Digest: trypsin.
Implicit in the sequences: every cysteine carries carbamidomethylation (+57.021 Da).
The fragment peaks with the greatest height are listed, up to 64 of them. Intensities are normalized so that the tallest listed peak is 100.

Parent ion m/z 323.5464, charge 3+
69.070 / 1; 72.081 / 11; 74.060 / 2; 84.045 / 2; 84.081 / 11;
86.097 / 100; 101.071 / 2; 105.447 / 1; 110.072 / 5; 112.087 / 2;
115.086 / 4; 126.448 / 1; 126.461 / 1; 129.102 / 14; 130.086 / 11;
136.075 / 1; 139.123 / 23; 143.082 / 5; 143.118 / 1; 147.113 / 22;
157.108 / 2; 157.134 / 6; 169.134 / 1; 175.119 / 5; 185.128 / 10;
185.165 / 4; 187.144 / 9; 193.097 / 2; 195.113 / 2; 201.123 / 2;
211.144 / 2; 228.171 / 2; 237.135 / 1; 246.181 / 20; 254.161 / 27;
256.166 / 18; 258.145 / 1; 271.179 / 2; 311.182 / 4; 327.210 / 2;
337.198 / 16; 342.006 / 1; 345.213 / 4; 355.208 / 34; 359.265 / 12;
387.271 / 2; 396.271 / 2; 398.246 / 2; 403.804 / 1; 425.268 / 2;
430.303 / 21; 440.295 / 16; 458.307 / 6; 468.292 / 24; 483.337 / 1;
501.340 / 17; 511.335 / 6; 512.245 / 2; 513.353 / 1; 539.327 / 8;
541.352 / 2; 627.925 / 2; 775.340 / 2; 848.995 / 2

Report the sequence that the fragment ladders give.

The uncharged mass of the precursor at m/z 323.5464 (3+) is 967.617 Da.

Take water plus a proton (19.018) as the start and read the y series from the C-terminus:
y1 147.113: +128.095 = K
y2 246.181: +99.068 = V
y3 359.265: +113.084 = L/I
y4 430.303: +71.038 = A
y5 501.340: +71.037 = A
Going from the last y ion to the whole peptide (MH+): 467.28 = a gap, not read here

From a start of one proton (1.007), the b ions read from the N-terminal end:
b2 254.161: +253.154 = a gap that fits P + R (order open)
b3 355.208: +101.047 = T
b4 468.292: +113.084 = L/I
b5 539.327: +71.035 = A

Result: <gap 253.154>TLAALVK, incomplete where a mass is shown. Read L as L or I.

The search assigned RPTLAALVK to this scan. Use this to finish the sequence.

- RP: calculated 253.154, observed 253.154
The whole peptide comes to 967.618 Da, against 967.617 measured.

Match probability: 99%
Labelled peaks: y1 +K 147.11; y1^2+ 74.06; y2 +V 246.18; y3 +L 359.27; y4 +A 430.30; y5 +A 501.34; b2 +RP 254.16; b3 +T 355.21; b4 +L 468.29; b5 +A 539.33; y1-18 129.10; y1-17 130.09; y2-18 228.17; b2-17 237.14; b3-18 337.20; a3 327.21; a4 440.30; a5 511.34; int AA-28 115.09; int AA 143.08; int LA-28 157.13; int LA 185.13; int LAA 256.17; V immonium 72.08; K-17 immonium 84.08; L/I immonium 86.10; R-17 immonium 112.09